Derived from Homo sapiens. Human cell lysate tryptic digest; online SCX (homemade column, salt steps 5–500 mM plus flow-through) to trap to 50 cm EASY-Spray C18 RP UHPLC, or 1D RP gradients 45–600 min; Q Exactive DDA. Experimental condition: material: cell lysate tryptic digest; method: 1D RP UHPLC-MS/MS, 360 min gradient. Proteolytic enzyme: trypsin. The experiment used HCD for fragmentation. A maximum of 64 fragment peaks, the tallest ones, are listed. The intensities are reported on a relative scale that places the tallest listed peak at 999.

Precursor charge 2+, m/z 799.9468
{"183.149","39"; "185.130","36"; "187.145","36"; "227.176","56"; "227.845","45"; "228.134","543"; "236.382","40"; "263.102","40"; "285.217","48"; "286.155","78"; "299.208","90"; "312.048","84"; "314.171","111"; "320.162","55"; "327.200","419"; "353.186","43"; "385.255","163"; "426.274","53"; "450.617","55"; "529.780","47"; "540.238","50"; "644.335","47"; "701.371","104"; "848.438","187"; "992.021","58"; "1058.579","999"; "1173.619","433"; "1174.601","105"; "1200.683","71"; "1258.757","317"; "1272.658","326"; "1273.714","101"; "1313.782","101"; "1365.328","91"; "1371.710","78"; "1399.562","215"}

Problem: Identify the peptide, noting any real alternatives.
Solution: [Carbamyl]-LAVVDPLFGMQPIR
Reliability: high

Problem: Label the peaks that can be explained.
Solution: 228.134 (b2), 299.208 (a3), 314.171 (VVD internal), 327.200 (b3), 385.255 (y3), 426.274 (b4), 701.371 (y6), 848.438 (y7), 1058.579 (y9), 1173.619 (y10), 1272.658 (y11)

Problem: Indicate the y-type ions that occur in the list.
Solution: y3, y6, y7, y9, y10 and y11.